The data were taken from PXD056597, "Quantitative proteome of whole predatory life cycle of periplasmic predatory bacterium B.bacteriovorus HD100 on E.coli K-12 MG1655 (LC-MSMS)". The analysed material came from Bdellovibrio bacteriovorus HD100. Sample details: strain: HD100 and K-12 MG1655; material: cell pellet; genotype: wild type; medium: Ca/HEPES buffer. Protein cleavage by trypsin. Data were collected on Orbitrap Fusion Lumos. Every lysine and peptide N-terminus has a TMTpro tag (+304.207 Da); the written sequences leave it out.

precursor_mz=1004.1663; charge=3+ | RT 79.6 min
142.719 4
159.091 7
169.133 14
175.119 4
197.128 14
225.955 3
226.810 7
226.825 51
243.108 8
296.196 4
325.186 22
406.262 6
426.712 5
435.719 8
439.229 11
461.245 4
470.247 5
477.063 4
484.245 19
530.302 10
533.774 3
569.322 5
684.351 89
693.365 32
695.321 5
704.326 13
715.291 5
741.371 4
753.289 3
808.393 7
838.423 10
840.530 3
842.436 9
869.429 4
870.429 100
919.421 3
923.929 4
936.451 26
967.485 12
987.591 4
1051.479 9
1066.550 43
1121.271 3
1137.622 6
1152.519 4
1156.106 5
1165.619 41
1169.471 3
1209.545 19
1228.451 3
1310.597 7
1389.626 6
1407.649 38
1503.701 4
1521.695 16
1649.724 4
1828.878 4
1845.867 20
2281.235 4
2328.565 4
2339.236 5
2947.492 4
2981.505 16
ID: TYDWPVVPVQNPTGTDQDYGANLR
Assignment confidence: confident, 99%
PTMs: only the fixed ones
Error: -0.7 ppm
Matched intensity: 75%
Bond coverage: 18 of 23
Precursor neutral mass: 3009.477 Da
Identified fragments:
| m/z | ion |
|---|---|
| 159.091 | Imm-W |
| 169.133 | internal PV-CO |
| 175.119 | y_1 |
| 197.128 | internal PV |
| 243.108 | internal QN |
| 296.196 | internal PVV |
| 325.186 | internal PVQ |
| 406.262 | b_1 |
| 439.229 | internal PVQN |
| 530.302 | y_5 |
| 569.322 | b_2 |
| 684.351 | b_3 |
| 693.365 | y_6 |
| 695.321 | y_13-H2O++ |
| 704.326 | y_13++ |
| 808.393 | y_7 |
| 842.436 | a_4 |
| 870.429 | b_4 |
| 919.421 | y_8-NH3 |
| 936.451 | y_8 |
| 967.485 | b_5 |
| 1051.479 | y_9 |
| 1066.550 | b_6 |
| 1137.622 | a_7 |
| 1152.519 | y_10 |
| 1165.619 | b_7 |
| 1209.545 | y_11 |
| 1310.597 | y_12 |
| 1389.626 | y_13-H2O |
| 1407.649 | y_13 |
| 1521.695 | y_14 |
| 1845.867 | y_17 |